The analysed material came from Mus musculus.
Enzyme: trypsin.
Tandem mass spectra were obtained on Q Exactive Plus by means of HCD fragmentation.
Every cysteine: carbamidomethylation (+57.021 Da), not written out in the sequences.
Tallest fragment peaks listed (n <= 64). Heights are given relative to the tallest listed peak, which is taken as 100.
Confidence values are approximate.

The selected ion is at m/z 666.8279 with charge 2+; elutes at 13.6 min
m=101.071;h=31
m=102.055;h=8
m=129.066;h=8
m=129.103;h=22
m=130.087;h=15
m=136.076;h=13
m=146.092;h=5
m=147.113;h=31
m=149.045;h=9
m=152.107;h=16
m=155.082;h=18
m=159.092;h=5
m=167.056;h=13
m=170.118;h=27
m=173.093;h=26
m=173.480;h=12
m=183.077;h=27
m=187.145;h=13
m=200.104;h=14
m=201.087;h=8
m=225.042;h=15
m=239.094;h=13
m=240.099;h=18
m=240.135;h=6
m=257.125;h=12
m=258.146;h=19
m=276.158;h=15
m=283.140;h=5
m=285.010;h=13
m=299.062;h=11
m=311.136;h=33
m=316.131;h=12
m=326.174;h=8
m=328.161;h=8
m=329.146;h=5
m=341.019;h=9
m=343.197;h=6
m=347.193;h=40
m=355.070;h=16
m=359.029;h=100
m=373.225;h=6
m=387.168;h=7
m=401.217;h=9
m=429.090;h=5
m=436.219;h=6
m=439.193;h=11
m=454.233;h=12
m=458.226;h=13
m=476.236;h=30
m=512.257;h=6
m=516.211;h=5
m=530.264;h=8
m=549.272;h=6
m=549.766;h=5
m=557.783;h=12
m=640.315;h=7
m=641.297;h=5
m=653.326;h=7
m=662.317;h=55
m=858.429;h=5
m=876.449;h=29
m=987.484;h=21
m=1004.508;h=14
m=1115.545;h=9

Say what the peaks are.
y1 +K at 147.113, y2 +E at 276.158, y3 +A at 347.193, y4 +E at 476.236, y5 +W at 662.317, y6 +K[hydroxyisobutyryl] at 876.449, y7 +Q at 1004.508, b2 +EA at 201.087, b3 +Q at 329.146, y1-H2O at 129.103, y1-NH3 at 130.087, y2-H2O at 258.146, y4-H2O at 458.226, y6-H2O at 858.429, y7-NH3 at 987.484, y8-NH3 at 1115.545, y8-H2O 2+ at 557.783, b2-H2O at 183.077, b3-H2O at 311.136, b4-H2O at 439.193, b5-H2O at 653.326, a1 at 102.055, a2 at 173.093, internal-AQ at 200.104, internal-QQ at 257.125, internal-WE at 316.131, internal-AQQ at 328.161, internal-QK[hydroxyisobutyryl] at 343.197, internal-K[hydroxyisobutyryl]W-CO at 373.225, internal-WEA at 387.168, internal-K[hydroxyisobutyryl]W at 401.217, internal-WEAE at 516.211, internal-K[hydroxyisobutyryl]WE at 530.264, imm(Q) at 101.071, imm(W) at 159.092

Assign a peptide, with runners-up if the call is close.
EAQQK[hydroxyisobutyryl]WEAEK
Assignment confidence: very likely
Close rivals: none found

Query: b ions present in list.
b2 and b3.

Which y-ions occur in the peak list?
y1, y2, y3, y4, y5, y6 and y7.

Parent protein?
Leucine--tRNA ligase, cytoplasmic (Lars1, Q8BMJ2), residues 19 to 28.